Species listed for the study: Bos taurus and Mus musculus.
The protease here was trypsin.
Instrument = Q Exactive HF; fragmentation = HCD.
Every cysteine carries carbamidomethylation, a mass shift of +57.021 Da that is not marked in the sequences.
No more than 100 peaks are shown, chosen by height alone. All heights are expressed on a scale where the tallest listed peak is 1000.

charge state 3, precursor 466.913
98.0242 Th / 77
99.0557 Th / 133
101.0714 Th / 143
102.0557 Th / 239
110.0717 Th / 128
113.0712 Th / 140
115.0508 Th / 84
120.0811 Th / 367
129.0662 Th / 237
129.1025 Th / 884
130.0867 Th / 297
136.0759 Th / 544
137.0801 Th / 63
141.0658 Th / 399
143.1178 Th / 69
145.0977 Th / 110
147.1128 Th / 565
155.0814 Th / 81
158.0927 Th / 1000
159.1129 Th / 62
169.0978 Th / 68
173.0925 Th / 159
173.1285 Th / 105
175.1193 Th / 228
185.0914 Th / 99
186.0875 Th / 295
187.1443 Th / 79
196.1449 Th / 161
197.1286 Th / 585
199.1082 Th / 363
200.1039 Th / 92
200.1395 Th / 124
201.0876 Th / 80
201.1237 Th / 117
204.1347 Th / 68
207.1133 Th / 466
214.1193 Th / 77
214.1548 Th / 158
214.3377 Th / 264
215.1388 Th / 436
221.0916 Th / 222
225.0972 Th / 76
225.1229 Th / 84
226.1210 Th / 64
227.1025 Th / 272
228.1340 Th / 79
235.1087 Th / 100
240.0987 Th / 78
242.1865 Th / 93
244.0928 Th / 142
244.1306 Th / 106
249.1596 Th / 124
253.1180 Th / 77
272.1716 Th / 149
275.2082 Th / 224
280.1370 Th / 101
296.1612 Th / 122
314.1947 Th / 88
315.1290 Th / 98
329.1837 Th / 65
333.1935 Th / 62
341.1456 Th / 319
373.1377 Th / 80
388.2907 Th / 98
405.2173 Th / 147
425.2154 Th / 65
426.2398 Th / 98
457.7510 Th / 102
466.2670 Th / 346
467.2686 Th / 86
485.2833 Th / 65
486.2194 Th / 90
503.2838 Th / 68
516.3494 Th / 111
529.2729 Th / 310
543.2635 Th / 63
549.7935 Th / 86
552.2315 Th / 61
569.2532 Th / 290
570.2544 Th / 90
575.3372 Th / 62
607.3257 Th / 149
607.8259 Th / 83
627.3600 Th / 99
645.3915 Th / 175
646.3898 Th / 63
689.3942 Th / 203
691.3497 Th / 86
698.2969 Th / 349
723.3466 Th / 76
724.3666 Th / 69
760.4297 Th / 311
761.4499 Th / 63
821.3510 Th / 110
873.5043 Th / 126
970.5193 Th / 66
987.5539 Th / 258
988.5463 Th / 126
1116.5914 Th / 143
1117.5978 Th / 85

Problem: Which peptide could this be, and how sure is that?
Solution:
#1 NAPENLDEQIKK, probability 0.99

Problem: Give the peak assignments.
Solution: 147.1128 [y1] | 275.2082 [y2] | 388.2907 [y3] | 516.3494 [y4] | 645.3915 [y5] | 873.5043 [y7] | 987.5539 [y8] | 1116.5914 [y9] | 607.3257 [y10²⁺] | 405.2173 [y10³⁺] | 186.0875 [b2] | 129.1025 [y1-H2O] | 130.0867 [y1-NH3] | 314.1947 [y5-H2O²⁺] | 970.5193 [y8-NH3] | 549.7935 [y9-H2O²⁺] | 158.0927 [a2] | 341.1456 [internal PEN] | 373.1377 [internal DEQ] | 486.2194 [internal LDEQ] | 569.2532 [internal PENLD] | 698.2969 [internal PENLDE] | 101.0714 [imm. Q] | 102.0557 [imm. E] | 570.2544 [internal PENLD 13C] | 607.8259 [y10²⁺ 13C] | 646.3898 [y5 13C] | 1117.5978 [y9 13C]